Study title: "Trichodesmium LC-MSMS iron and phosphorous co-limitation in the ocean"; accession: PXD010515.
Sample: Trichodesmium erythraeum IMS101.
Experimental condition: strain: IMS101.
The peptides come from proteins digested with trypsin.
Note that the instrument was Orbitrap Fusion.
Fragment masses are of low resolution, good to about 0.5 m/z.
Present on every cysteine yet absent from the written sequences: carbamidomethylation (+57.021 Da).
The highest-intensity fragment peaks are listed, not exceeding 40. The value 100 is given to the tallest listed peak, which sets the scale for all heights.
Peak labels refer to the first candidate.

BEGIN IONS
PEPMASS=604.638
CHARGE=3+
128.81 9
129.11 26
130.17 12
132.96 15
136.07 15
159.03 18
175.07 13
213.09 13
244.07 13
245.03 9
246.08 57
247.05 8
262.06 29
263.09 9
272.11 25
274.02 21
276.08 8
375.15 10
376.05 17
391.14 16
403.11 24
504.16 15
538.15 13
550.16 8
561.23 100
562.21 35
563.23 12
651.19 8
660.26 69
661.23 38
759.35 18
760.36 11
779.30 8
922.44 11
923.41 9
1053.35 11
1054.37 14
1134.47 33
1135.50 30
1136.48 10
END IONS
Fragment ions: 132.96 [a1], 136.07 [immonium Y], 175.07 [y1], 244.07 [y2-H2O], 246.08 [a2], 262.06 [y2], 274.02 [b2], 375.15 [a3], 391.14 [y3], 403.11 [b3], 504.16 [y4], 550.16 [b4], 561.23 [y5], 562.21 [y5 M+1], 660.26 [y6], 661.23 [y6 M+1], 759.35 [y7], 760.36 [y7 M+1], 922.44 [y8], 1053.35 [b8], 1134.47 [y10], 1135.50 [y10 M+1]
Top candidate: CLEFKPDYVVGIESR
Estimated probability: 99%
PTMs: only the fixed ones | Theoretical neutral mass: 1810.8924 Da | Species: Trichodesmium erythraeum | Order not shown by the fragments: C1-L2, P6-D7